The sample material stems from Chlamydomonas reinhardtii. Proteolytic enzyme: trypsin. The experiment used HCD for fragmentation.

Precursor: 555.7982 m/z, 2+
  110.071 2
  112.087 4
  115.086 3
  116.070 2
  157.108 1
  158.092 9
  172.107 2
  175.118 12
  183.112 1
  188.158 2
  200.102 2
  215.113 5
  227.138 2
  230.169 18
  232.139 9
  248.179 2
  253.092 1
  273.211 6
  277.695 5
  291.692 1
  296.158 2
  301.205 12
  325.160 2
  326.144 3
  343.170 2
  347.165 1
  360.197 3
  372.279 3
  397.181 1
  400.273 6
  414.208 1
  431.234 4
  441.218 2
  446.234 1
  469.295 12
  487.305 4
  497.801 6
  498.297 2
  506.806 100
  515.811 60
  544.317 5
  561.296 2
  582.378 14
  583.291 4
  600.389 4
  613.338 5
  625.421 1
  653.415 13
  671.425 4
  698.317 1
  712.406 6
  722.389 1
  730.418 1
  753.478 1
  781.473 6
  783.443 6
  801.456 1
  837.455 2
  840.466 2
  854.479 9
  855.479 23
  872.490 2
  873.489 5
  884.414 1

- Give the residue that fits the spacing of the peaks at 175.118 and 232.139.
  gap=57.021; residue=glycine (G); residue mass=57.021

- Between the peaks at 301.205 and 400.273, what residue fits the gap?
  The observed gap, 99.068, agrees with the residue mass of valine (V), 99.068.

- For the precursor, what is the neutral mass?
  Computed: 1109.582 Da. Method: (m/z − 1.00728) × 2.

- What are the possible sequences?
  (tmt)-AVS(ph)IAQGR
Posterior probability: 99%
Could also be: none in contention

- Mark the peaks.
  112.087	Imm-R-NH3
157.108	y1-H2O
158.092	y1-NH3
172.107	internal AQ-CO
175.118	y1
200.102	internal AQ
215.113	y2-NH3
230.169	intact tag
232.139	y2
273.211	a1
301.205	b1
343.170	y3-NH3
360.197	y3
372.279	a2
397.181	y7-NH3++
400.273	b2
414.208	y4-NH3
431.234	y4
469.295	b3-H3PO4
506.806	precursor-H3PO4++
544.317	y5
582.378	b4-H3PO4
613.338	y6-H3PO4
653.415	b5-H3PO4
712.406	y7-H3PO4
781.473	b6-H3PO4

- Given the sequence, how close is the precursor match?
  The error is +1.9 ppm relative to the theoretical m/z of 555.7971.

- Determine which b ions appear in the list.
  b1 and b2.

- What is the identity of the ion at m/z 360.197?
  For m/z 360.197, the assignment is y3: the last 3 residues (QGR), charge 1+.

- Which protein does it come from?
  Uncharacterized protein (CHLRE_12g497200v5, A8JGM3), residues 441 to 448.